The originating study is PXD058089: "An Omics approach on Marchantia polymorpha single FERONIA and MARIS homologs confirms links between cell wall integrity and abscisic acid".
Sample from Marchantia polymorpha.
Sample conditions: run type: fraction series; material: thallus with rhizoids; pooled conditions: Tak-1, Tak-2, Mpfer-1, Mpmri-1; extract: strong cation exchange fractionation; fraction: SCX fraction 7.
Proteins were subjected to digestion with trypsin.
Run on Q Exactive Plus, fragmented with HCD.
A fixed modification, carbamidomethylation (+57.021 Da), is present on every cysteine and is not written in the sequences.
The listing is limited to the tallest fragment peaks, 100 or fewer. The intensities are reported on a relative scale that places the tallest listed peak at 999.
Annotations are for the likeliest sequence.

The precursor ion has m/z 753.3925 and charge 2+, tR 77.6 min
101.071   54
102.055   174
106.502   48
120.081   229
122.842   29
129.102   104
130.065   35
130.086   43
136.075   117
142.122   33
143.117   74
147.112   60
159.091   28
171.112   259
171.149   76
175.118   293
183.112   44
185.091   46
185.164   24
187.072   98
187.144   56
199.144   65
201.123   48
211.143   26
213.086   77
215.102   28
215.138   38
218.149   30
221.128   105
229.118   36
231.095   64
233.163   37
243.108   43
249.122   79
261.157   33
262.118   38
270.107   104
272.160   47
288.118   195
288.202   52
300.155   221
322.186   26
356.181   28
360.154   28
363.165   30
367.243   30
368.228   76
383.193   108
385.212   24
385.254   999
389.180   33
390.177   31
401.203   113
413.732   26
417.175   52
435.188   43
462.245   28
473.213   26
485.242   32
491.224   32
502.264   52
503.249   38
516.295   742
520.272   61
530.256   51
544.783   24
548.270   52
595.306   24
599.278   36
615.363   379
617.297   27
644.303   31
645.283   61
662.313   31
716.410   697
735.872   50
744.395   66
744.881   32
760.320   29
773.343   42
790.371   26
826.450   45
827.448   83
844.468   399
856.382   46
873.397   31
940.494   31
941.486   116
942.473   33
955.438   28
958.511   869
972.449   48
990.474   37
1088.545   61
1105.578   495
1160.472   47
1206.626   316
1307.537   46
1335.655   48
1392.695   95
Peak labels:
y1 +R	175.118
y2 +L	288.202
y3 +P	385.254
y4 +M	516.295
y5 +V	615.363
y6 +T	716.410
y7 +Q	844.468
y8 +N	958.511
y9 +F	1105.578
y10 +T	1206.626
y12 +GE	1392.695
b2 +LG	171.112
b3 +E	300.155
b4 +T	401.203
b5 +F	548.270
b6 +N	662.313
b7 +Q	790.371
y3-H2O	367.243
y3-NH3	368.228
y7-H2O	826.450
y7-NH3	827.448
y7-H2O(2+)	413.732
y8-H2O	940.494
y8-NH3	941.486
y9-NH3	1088.545
y9-NH3(2+)	544.783
y10-NH3(2+)	595.306
b4-H2O	383.193
b5-H2O	530.256
b6-H2O	644.303
b6-NH3	645.283
b7-NH3	773.343
a2	143.117
a3	272.160
a5	520.272
prec-NH3(2+)	744.881
internal TV-H2O	183.112
internal GE	187.072
internal TV	201.123
internal PL	211.143
internal ET-H2O	213.086
internal TF-CO	221.128
internal ET	231.095
internal NQ	243.108
internal TF	249.122
internal FN	262.118
internal GET-H2O	270.107
internal GET	288.118
internal TFN	363.165
internal FNQ	390.177
internal GETF	435.188
internal TFNQ	491.224
imm. Q	101.071
imm. E	102.055
imm. F	120.081
Leading candidate: LGETFNQTVMPLR
Est. probability: 99%
Not ruled out: n/a
Mods: none; Theoretical neutral mass: 1504.7708 Da; Error: -0.2 ppm; Matched intensity: 82%; Bond coverage: 12 of 12; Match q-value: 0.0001; Measured neutral mass: 1504.770 Da